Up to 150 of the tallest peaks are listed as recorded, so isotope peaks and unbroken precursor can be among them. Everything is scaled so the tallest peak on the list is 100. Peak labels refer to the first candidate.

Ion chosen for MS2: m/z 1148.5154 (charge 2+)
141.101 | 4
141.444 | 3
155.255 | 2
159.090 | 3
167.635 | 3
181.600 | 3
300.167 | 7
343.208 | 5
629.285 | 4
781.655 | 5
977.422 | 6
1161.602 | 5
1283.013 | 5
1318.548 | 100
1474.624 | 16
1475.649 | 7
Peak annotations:
* 159.09 = immonium W
* 300.17 = b2
* 629.29 = y5
* 977.42 = y9
* 1318.55 = y12
* 1474.62 = y14
Peptide candidates: {"LWYDMLGVPEDGSGFDYGFK": 0.90}
Elemental formula: C108H146N22O32S | Theoretical neutral mass: 2295.0194 Da | Precursor mass error: -1.4 ppm | Intensity explained: 77% | Backbone bonds with an ion: 5 of 19 | Protein match: Transcription initiation factor TFIID subunit 1 (TAF1, P21675) | Observed mass: 2295.016 Da | Order not shown by the fragments: L1-W2, Y3-L6, G7-V8, P9-D11, G12-F15, D16-K20

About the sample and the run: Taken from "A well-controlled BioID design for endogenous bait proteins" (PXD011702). The sample was sourced from Homo sapiens. The sample: strain: HCT116; material: cells; treatment: doxorubicin and biotin; dose: doxorubicin 1 µM; biotin 50 µM; time: 24 h; medium: McCoy's 5A with dialyzed FBS; extract: streptavidin enrichment of biotinylated proteins. Enzyme used for proteolysis: trypsin. The data come from Q Exactive. Charge deconvolution was applied to those fragments whose charge was readable.